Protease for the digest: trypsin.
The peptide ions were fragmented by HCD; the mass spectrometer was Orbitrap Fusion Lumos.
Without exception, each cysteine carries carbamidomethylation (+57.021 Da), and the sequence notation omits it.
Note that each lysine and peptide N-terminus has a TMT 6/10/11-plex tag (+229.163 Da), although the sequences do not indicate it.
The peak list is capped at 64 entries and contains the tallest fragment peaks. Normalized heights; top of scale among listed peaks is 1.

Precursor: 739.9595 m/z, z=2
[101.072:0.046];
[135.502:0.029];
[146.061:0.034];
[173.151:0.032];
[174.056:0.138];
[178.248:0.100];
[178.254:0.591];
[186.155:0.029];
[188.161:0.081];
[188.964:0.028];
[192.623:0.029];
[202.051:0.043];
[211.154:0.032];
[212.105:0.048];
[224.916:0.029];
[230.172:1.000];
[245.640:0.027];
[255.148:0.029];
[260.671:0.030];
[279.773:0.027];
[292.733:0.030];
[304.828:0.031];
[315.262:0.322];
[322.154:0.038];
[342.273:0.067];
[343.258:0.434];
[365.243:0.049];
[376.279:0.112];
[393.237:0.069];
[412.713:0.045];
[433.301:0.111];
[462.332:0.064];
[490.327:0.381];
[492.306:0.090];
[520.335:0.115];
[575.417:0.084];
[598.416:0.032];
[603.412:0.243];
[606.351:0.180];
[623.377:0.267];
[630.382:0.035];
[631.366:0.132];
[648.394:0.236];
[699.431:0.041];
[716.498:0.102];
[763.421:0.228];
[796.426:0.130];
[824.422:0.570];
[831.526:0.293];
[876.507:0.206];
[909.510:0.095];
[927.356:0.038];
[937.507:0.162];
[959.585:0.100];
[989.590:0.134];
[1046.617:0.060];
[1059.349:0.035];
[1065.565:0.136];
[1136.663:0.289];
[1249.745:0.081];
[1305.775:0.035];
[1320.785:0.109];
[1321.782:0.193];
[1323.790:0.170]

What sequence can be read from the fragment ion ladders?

The precursor's neutral mass is 1477.904 Da, given m/z 739.9595 and charge 2+.

The y series goes from the C-terminus, and its starting value is water plus a proton (19.018):
y1 376.279: +357.261 = K(+229.16)
y2 433.301: +57.022 = G
y3 520.335: +87.034 = S
y4 648.394: +128.059 = Q
y5 763.421: +115.027 = D
y6 876.507: +113.086 = L/I
y7 989.590: +113.083 = L/I
y8 1136.663: +147.073 = F
Last y ion to whole peptide (MH+): 342.25 = L/I with the terminal +229.16

Here is the b series, read from the N-terminus and starting from a proton (1.007):
b1 343.258: +342.251 = L/I with the terminal +229.16
b2 490.327: +147.069 = F
b3 603.412: +113.085 = L/I
b4 716.498: +113.086 = L/I
b5 831.526: +115.028 = D
b6 959.585: +128.059 = Q
b7 1046.617: +87.032 = S
Beyond the last b ion, up to the whole peptide (MH+, less water): 414.28 = possibly G + K(+229.16) (order not shown)

The spectrum is assigned to IFLLDQSGK, calculated mass 1477.891 Da. Caveat: nothing in these steps tells L from I.

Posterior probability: 99%
Peak identities:
mz,ion
376.28,y1
433.30,y2
520.34,y3
648.39,y4
763.42,y5
876.51,y6
989.59,y7
1136.66,y8
343.26,b1
490.33,b2
603.41,b3
716.50,b4
831.53,b5
959.59,b6
1046.62,b7
630.38,y4-H2O
631.37,y4-NH3
315.26,a1
462.33,a2
575.42,a3
101.07,immonium Q
230.17,intact tag